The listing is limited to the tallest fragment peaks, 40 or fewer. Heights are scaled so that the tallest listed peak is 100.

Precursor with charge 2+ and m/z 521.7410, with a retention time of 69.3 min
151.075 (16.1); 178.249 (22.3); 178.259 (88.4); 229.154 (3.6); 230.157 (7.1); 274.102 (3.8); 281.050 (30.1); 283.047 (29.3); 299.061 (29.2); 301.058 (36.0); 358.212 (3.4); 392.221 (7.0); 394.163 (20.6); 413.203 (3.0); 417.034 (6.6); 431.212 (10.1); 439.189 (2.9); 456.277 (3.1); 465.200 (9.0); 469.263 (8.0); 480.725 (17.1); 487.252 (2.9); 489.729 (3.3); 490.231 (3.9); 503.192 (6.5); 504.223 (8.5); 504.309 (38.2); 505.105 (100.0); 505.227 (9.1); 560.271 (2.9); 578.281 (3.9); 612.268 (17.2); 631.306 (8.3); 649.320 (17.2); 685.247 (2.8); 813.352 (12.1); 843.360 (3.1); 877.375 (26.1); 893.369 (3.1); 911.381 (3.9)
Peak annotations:
y3 +DM[Oxidation]L	394.16
y4 +A	465.20
y5 +F	612.27
b4	431.21
b5 +F	578.28
b6 +A	649.32
b8 +DM[Oxidation]	911.38
b4-H2O	413.20
b5-H2O	560.27
b6-H2O	631.31
b8-H2O	893.37
Rank 1: SITEFADM[Oxidation]L
P(correct): 0.99
Close rivals: none
Mods: oxidation on M8
Error: -1.4 ppm
Explained intensity: 16%
Protein: Plectin (PLEC, Q15149)
Residues: 4365-4373
Protein's organism: Homo sapiens
Precursor neutral mass: 1041.467 Da
Order taken from the database: S1-E4, D7-M8

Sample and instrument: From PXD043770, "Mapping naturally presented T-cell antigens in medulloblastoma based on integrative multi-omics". The sample was sourced from Homo sapiens. Recorded for this sample: material: brain tumor tissue; clinical group: medulloblastoma; extract: HLA class I immunoprecipitation (W6/32). Undigested sample; no protease applied. Spectra were recorded on Orbitrap Fusion Lumos using CID fragmentation.